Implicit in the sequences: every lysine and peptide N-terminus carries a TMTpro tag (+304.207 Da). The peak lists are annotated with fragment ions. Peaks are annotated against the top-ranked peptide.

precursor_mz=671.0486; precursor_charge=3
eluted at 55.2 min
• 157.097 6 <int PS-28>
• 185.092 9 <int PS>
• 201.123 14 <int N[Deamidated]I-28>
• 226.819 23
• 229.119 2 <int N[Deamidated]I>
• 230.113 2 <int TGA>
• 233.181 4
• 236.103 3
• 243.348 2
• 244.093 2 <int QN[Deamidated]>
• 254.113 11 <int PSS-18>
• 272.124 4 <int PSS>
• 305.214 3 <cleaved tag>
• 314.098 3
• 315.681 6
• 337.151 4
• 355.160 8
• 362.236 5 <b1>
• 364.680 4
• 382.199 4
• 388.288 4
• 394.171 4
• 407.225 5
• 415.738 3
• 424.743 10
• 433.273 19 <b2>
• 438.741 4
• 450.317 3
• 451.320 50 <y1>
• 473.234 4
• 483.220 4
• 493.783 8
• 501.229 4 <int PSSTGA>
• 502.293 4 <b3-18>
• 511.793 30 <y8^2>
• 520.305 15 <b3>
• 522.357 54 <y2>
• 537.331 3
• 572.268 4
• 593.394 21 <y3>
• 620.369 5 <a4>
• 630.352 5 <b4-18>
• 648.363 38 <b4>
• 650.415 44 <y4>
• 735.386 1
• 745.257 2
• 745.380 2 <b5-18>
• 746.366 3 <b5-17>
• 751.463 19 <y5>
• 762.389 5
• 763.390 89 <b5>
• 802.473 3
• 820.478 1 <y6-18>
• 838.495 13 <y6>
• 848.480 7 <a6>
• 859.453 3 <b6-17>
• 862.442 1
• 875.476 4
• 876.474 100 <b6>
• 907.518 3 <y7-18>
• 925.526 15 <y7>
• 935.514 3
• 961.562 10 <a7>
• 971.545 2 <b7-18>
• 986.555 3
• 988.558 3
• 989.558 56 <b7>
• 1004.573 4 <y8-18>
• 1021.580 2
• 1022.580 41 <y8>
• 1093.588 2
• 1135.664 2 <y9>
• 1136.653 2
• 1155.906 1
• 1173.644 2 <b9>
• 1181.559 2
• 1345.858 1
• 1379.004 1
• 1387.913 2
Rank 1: GASQN[Deamidated]IIPSSTGAAK
Certainty: very high, 99%
Mods: deamidation on N5
Chemical formula: C74[13C]14H149N19[15N]4O29
Calculated mass: 2010.1243 Da
Explained intensity: 82%

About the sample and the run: The sample was digested using trypsin. The instrument used was Orbitrap Fusion Lumos.